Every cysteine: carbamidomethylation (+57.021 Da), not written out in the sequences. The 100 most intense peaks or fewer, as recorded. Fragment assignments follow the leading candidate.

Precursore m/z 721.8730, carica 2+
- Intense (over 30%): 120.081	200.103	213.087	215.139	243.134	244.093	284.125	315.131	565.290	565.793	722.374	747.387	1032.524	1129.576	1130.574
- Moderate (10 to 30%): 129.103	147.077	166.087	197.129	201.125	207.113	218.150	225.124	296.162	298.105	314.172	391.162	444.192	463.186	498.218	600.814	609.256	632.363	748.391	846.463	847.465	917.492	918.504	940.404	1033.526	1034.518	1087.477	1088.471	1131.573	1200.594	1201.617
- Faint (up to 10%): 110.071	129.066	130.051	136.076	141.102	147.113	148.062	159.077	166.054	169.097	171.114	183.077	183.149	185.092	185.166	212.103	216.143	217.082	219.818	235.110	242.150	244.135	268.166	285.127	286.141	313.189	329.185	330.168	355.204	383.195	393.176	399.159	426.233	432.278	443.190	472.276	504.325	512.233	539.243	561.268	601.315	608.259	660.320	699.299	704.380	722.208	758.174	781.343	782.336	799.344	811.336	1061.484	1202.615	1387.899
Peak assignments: 147.113 is y1 +K; 218.150 is y2 +A; 432.278 is y4 +TI; 632.363 is y6 +EA; 747.387 is y7 +D; 846.463 is y8 +V; 917.492 is y9 +A; 1032.524 is y10 +D; 1129.576 is y11 +P; 565.290 is y11²⁺; 600.814 is y12²⁺ +A; 243.134 is b2 +EI; 314.172 is b3 +A; 129.103 is y1-H2O; 201.125 is y2-NH3; 225.124 is b2-H2O; 296.162 is b3-H2O; 215.139 is a2; 141.102 is AP-CO internal; 169.097 is AP internal; 171.114 is AV internal; 185.092 is PD-CO internal; 213.087 is PD internal; 284.125 is APD internal; 286.141 is DAV internal; 383.195 is PDAV internal; 498.218 is PDAVD internal; 216.143 is a2 13C; 244.135 is b2 13C; 285.127 is APD internal 13C; 565.793 is y11²⁺ 13C; 601.315 is y12²⁺ 13C; 748.391 is y7 13C; 847.465 is y8 13C; 1033.526 is y10 13C; 1130.574 is y11 13C; 1131.573 is y11 13C2
Leading candidate: EIAPDAVDEATIAK (confidence 99%)
Elemental formula: C62H103N15O24; Calculated mass: 1441.7300 Da; Precursor error: +1.0 ppm; Intensity explained: 53%; Backbone bonds with an ion: 10 of 13; Source protein: LanC-like protein 2 (lancl2, A2RUX2); Protein positions: 204-217; Precursor neutral mass: 1441.731 Da; Residues whose order the peaks leave open: E1-I2, E9-A10, T11-I12

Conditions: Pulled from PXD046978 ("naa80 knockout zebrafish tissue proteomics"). The sample under study is from Danio rerio. Recorded for this sample: material: gut; genotype: wild type. Enzyme used for proteolysis: trypsin. Peptides were fragmented with HCD and the spectra were recorded on Orbitrap Exploris 480.